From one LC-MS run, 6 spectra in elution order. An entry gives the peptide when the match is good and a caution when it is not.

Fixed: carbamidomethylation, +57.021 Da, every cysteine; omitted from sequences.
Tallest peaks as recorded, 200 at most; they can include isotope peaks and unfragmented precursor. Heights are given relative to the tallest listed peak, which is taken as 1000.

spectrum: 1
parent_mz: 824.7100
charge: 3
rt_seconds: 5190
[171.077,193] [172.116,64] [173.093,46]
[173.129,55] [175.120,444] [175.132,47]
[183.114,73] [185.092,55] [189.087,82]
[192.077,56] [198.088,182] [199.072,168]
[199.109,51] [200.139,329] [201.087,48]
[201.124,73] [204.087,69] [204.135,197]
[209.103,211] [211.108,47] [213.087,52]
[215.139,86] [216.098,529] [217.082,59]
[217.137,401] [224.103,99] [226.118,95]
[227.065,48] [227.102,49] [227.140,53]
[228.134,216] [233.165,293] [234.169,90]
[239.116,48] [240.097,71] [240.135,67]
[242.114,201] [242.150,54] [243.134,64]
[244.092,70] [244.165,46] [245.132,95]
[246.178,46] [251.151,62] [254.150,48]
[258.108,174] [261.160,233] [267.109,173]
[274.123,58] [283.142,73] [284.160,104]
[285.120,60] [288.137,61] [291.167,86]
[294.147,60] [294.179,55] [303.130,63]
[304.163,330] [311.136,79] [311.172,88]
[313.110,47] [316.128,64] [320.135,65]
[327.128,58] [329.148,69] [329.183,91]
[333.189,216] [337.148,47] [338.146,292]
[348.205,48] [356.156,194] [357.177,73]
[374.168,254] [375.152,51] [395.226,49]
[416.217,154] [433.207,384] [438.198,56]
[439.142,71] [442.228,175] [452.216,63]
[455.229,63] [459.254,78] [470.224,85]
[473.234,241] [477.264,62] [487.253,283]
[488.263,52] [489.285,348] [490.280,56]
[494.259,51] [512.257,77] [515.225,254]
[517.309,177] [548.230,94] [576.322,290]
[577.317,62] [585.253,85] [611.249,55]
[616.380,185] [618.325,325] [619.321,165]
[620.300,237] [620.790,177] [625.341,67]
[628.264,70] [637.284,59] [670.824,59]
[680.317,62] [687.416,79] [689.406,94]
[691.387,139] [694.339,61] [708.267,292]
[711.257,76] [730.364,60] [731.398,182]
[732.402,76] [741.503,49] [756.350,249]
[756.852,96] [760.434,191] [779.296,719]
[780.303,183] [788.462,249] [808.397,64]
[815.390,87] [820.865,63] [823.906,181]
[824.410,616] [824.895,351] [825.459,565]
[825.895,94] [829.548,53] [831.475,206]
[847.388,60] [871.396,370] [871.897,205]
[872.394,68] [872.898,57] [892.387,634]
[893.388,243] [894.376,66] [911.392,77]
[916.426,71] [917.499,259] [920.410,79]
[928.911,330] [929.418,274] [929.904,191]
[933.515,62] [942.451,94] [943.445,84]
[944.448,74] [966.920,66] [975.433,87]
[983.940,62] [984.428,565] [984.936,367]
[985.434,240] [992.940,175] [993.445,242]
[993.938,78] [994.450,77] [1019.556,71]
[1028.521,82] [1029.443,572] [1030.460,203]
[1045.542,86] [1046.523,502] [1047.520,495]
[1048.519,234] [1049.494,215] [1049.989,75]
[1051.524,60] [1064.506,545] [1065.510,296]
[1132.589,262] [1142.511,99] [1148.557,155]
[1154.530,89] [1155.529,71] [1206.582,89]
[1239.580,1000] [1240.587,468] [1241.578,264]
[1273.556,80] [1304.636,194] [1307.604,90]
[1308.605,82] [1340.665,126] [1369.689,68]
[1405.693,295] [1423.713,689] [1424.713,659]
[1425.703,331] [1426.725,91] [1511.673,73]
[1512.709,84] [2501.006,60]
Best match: ASTNIQDTEGNTPLHLACDEER isolated at M+1
Confidence: high, 90%
PTMs: only the fixed ones
Intensity explained: 35%
Taxon: Homo sapiens
Neutral mass: 2471.108 Da (M+1 peak)
Peaks accounted for:
y1	175.120
b3-H2O	242.114
int(STN-H2O)	285.120
int(STN)	303.130
y2	304.163
int(TNI-H2O)	311.172
int(TNI)	329.183
int(PLH)	348.205
b4-H2O	356.156
int(IQD)	357.177
b4	374.168
int(STNI)	416.217
y3	433.207
a5	459.254
b5-NH3	470.224
b5	487.253
y8^2	515.225
y4	548.230
y10^2	620.300
y11^2	670.824
y5	708.267
y13^2	756.350
y13^2+i	756.852
y6	779.296
y6+i	780.303
y14^2	820.865
y15^2	871.396
y15^2+i	871.897
y15^2+2i	872.394
y15^2+3i	872.898
y7	892.387
y7+i	893.388
y16-NH3^2	920.410
y16^2	928.911
y16^2+i	929.418
y17-H2O^2	983.940
y17-NH3^2	984.428
y17-NH3^2+i	984.936
y17-NH3^2+2i	985.434
y17^2	992.940
y17^2+i	993.445
y17^2+2i	993.938
y8	1029.443
y18^2	1049.494
y18^2+i	1049.989
y10	1239.580
y10+i	1240.587

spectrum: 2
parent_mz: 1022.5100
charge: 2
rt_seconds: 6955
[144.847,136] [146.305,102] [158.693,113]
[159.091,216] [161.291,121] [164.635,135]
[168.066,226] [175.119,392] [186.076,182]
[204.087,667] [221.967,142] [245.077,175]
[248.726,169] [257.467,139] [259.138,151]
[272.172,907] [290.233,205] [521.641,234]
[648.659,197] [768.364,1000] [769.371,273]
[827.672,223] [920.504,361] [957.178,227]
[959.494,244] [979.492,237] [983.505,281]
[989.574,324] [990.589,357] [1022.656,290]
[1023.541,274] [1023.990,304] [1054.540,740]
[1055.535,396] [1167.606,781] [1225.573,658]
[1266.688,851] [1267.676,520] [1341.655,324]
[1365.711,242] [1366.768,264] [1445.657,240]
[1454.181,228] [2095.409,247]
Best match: FQGEDTVVIASKPYAFDR isolated at M+1
Confidence: moderate, 65%
Competing matches: FQ(deam)GEDTVVIASKPYAFDR (very low, 25%)
The 1 Da shift has two readings: isotope or deamidation.
Taxon: Homo sapiens
Neutral mass: 2043.005 Da (M+1 peak)
Peaks accounted for, assuming the first:
y1	175.119
y6	768.364
y6+i	769.371
y8	983.505
y9	1054.540
y9+i	1055.535
y10	1167.606
y11	1266.688

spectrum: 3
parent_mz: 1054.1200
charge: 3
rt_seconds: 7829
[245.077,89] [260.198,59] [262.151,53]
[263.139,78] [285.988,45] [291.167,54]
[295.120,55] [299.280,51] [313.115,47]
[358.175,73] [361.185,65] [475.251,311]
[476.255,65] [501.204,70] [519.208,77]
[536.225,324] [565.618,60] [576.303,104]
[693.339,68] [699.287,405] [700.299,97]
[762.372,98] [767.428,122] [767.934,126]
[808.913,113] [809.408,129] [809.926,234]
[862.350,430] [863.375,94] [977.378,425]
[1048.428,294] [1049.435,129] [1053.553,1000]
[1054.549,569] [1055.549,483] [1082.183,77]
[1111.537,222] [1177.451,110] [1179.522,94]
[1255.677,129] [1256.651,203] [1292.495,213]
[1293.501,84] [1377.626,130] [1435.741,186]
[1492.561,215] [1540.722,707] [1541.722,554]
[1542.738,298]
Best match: FSGSSSGNTASLTITGAQAEDEADYYCNSR isolated at M+1
Confidence: moderate, 80%
Competing matches: FSGSSSGNTASLTITGAQ(deam)AEDEADYYCNSR (very low, 5%)
Taxon: Homo sapiens
Neutral mass: 3159.338 Da (M+1 peak)
Peaks accounted for, assuming the first:
int(ED)	245.077
y2	262.151
int(TGAQ)	358.175
y4	536.225
y5	699.287
y6	862.350
y7	977.378
y9	1177.451
b13-H2O	1179.522
y10	1292.495
y10+i	1293.501
y12	1492.561

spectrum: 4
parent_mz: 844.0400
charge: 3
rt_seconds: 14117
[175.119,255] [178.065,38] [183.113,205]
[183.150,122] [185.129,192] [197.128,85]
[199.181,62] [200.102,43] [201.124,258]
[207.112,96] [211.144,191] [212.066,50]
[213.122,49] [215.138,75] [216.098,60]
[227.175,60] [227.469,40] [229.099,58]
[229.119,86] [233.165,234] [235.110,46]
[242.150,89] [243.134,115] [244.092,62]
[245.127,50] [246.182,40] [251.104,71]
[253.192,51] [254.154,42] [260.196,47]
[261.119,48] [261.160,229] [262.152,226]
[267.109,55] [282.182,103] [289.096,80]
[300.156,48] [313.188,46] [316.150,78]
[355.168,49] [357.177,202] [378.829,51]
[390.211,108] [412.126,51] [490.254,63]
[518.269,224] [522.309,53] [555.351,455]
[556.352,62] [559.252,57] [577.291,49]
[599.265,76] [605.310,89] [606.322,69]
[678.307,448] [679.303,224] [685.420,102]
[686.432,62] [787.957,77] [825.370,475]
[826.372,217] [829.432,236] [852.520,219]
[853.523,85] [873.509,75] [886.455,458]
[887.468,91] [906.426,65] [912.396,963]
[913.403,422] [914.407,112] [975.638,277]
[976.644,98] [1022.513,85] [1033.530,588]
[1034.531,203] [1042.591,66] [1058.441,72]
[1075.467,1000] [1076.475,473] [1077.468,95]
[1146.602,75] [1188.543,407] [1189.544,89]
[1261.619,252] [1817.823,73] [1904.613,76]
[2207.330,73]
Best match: SLDDSCSQLTSFLYSFCQQSR isolated at M+1
Confidence: high, 90%
PTMs: only the fixed ones
Intensity explained: 53%
Taxon: Homo sapiens
Neutral mass: 2529.098 Da (M+1 peak)
Peaks accounted for:
y1	175.119
b2-H2O	183.113
int(LT-H2O)	197.128
b2	201.124
int(SF-CO)	207.112
int(LT)	215.138
int(SQ)	216.098
int(LD)	229.119
int(FL-CO)	233.165
int(SF)	235.110
int(QL)	242.150
y2-NH3	245.127
int(YS)	251.104
int(FL)	261.160
y2	262.152
int(CQ)	289.096
b3	316.150
y3	390.211
y4	518.269
y5	678.307
y6	825.370
y6+i	826.372
y7	912.396
y7+i	913.403
y7+2i	914.407
y8-NH3	1058.441
y8	1075.467
y8+i	1076.475
y9	1188.543
y9+i	1189.544

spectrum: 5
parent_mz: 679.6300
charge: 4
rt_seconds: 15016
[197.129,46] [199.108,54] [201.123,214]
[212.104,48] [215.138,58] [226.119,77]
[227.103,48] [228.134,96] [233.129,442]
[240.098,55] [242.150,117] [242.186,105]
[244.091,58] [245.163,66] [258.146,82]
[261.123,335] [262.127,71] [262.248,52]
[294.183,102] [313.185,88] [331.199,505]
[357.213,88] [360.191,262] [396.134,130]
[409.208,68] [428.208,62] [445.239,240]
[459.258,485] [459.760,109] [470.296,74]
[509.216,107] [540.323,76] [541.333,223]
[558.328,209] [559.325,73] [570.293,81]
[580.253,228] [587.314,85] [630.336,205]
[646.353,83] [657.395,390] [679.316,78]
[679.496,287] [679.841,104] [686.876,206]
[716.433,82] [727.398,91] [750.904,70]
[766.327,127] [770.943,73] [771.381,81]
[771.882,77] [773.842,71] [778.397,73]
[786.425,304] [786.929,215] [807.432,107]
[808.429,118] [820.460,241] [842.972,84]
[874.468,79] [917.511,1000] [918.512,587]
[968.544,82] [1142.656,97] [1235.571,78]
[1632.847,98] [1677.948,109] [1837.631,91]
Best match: LKDIAGEFKEQLQALIPYVLNPSK isolated at M+1
Confidence: high, 90%
PTMs: none
Intensity explained: 67%
Taxon: Homo sapiens
Neutral mass: 2714.491 Da (M+1 peak)
Peaks accounted for:
int(NP)	212.104
int(LN)	228.134
int(PY-CO)	233.129
int(QL)	242.150
b2	242.186
int(KE)	258.146
int(PY)	261.123
int(PY)+i	262.127
y3-H2O	313.185
y3	331.199
b3	357.213
int(PYV)	360.191
y4-NH3	428.208
y4	445.239
y8^2	459.258
y8^2+i	459.760
b4	470.296
y5-H2O	540.323
b5	541.333
y5	558.328
b11^2	630.336
y6	657.395
b12^2	686.876
b7	727.398
b13^2	750.904
b14^2	786.425
b14^2+i	786.929
y7	820.460
b15^2	842.972
b8	874.468
y8	917.511
y8+i	918.512

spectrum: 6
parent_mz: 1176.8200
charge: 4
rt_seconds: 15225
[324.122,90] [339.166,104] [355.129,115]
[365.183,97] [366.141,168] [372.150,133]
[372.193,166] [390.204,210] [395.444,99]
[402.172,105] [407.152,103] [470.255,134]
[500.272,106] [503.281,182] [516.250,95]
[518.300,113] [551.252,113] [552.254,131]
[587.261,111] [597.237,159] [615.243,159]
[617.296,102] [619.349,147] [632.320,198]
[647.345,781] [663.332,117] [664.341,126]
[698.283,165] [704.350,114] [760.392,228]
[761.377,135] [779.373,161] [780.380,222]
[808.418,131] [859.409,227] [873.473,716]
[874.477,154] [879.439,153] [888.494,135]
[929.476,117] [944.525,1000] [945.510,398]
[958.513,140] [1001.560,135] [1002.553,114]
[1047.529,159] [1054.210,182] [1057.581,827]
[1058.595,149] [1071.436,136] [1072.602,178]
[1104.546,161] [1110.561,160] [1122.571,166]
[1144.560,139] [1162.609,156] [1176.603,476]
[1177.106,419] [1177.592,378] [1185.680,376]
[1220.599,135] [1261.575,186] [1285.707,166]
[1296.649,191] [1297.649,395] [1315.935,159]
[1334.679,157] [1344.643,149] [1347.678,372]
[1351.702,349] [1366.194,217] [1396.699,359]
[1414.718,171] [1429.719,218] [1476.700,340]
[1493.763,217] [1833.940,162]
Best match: KEFLEPDSWETLDQQQFFTEEELKEYEN(deam)IIALQENELK
Confidence: moderate, 65%
Competing matches: KEFLEPDSWETLDQQQFFTEEELKEYENIIALQENELK isolated at M+1 (very low, 15%)
The 1 Da shift has two readings: isotope or deamidation.
Neutral mass: 4703.251 Da
Peaks accounted for, assuming the first:
int(DQQ)	372.150
int(EFL-H2O)	372.193
int(EFL)	390.204
int(EELK)	500.272
y4	503.281
b4	518.300
int(PDSWE)	615.243
a5	619.349
y5	632.320
b5	647.345
y6	760.392
b7	859.409
y7	873.473
y7+i	874.477
y8	944.525
y9	1057.581
b10	1261.575
y11	1285.707
y12	1414.718
y23^2	1429.719
y24^2	1493.763

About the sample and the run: Taxonomy: Homo sapiens. Recorded for this sample: material: colon mucosa biopsy (sigmoid); clinical group: ulcerative colitis (non-inflamed tissue); method: nanoLC C18, Q Exactive Plus, positive DDA, label-free. Proteins were digested with trypsin. Method used for fragmentation: HCD.